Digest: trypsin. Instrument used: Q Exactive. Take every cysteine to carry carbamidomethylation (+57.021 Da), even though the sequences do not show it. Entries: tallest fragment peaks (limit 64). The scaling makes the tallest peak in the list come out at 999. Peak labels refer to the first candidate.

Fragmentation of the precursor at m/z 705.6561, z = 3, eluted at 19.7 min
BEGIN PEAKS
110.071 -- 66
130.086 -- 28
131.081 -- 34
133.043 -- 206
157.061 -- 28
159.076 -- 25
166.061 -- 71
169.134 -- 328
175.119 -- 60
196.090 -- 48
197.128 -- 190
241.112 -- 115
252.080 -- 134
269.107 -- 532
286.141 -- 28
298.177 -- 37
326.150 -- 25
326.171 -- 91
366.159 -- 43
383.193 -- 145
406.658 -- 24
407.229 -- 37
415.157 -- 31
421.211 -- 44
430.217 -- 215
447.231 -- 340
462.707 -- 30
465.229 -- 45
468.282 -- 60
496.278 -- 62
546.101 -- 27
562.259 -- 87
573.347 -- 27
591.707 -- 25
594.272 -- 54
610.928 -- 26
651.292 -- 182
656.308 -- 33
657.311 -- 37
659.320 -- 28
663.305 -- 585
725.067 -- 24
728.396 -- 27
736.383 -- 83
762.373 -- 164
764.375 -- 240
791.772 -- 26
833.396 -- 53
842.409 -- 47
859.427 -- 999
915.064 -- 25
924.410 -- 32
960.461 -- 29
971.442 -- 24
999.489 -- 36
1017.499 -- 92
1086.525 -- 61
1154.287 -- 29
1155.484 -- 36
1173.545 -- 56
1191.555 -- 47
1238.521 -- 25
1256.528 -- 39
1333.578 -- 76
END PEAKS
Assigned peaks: 110.071: imm H, 131.081: internal GT-28, 133.043: imm C(cam), 159.076: internal GT, 169.134: internal PV-28, 175.119: y1, 197.128: internal PV, 241.112: a2, 269.107: b2, 286.141: internal VEG, 298.177: internal TPV, 326.150: b6^2, 326.171: internal PVE, 366.159: b3, 383.193: internal PVEG, 421.211: y8-18^2, 430.217: y8^2, 447.231: y4, 462.707: b8^2, 465.229: b4, 496.278: internal PVEGI, 562.259: y5, 594.272: b5, 651.292: b6, 656.308: internal PVEGIC, 663.305: y6, 736.383: a7, 762.373: y7, 764.375: b7, 859.427: y8, 924.410: b8, 999.489: y10-18, 1017.499: y10, 1086.525: y11-18, 1155.484: b11, 1173.545: y12-18, 1191.555: y12, 1238.521: b12-18, 1256.528: b12, 1333.578: y13-18
Peptide call: MHPVEGICSSGTPVTDSQGR, probability 99%
Modifications: only the fixed ones
Chemical formula: C85H139N27O32S2
Intensity explained: 86%
Observed mass: 2113.946 Da